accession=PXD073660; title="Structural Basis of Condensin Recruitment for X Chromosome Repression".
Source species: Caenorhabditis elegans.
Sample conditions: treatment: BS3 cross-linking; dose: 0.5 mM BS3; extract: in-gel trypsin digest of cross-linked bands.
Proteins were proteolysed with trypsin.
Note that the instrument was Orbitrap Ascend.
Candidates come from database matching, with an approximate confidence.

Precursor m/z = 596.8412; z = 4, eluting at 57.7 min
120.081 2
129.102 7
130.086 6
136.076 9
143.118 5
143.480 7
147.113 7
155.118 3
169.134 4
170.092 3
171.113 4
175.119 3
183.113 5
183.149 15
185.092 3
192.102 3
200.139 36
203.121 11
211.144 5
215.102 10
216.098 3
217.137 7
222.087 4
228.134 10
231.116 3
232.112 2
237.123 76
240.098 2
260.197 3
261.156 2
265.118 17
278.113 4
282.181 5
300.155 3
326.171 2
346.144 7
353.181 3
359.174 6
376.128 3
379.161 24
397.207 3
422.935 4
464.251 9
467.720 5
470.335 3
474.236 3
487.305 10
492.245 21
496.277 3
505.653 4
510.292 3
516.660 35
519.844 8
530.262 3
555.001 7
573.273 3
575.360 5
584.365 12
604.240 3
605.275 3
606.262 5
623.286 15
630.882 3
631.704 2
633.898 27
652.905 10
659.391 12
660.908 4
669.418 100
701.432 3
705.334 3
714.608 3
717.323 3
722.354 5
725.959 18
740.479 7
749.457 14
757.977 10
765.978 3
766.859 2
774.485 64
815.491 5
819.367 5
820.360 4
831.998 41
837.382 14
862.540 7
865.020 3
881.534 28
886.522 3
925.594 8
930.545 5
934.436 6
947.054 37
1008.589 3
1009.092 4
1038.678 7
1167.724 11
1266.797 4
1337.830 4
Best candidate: TYNIMVDPIAVEIK[+57.0215]NRPILK, 90%
Modified residues: carbamidomethylation on K14
Formula: C108H182N28O30S
Calculated mass: 2383.3297 Da
Mass error: +2.5 ppm
Bonds covered: 16 of 19
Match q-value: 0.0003
Observed mass: 2383.336 Da
Residues whose order the peaks leave open: T1-Y2, N15-R16, P17-I18
Labelled peaks:
147.113: y(1)
260.197: y(2)
470.335: y(4)
740.479: y(6)
925.594: y(7)
1038.678: y(8)
519.844: y(8)++
1167.724: y(9)
584.365: y(9)++
1266.797: y(10)
633.898: y(10)++
422.935: y(10)+++
1337.830: y(11)
669.418: y(11)++
725.959: y(12)++
774.485: y(13)++
516.660: y(13)+++
831.998: y(14)++
555.001: y(14)+++
881.534: y(15)++
947.054: y(16)++
631.704: y(16)+++
265.118: b(2)
379.161: b(3)
492.245: b(4)
623.286: b(5)
722.354: b(6)
837.382: b(7)
934.436: b(8)
129.102: y(1)-H2O
130.086: y(1)-NH3
575.360: y(9)-H2O++
660.908: y(11)-NH3++
765.978: y(13)-NH3++
474.236: b(4)-H2O
605.275: b(5)-H2O
606.262: b(5)-NH3
705.334: b(6)-NH3
819.367: b(7)-H2O
820.360: b(7)-NH3
237.123: a(2)
464.251: a(4)
143.118: internal AV-CO
171.113: internal AV
183.149: internal PI-CO
200.139: internal NI-CO
203.121: internal MV-CO
211.144: internal PI
215.102: internal VD
228.134: internal NI
231.116: internal MV
278.113: internal YN
282.181: internal PIA
300.155: internal AVE
326.171: internal DPI
346.144: internal MVD
359.174: internal NIM
397.207: internal DPIA
510.292: internal PIAVE
136.076: imm Y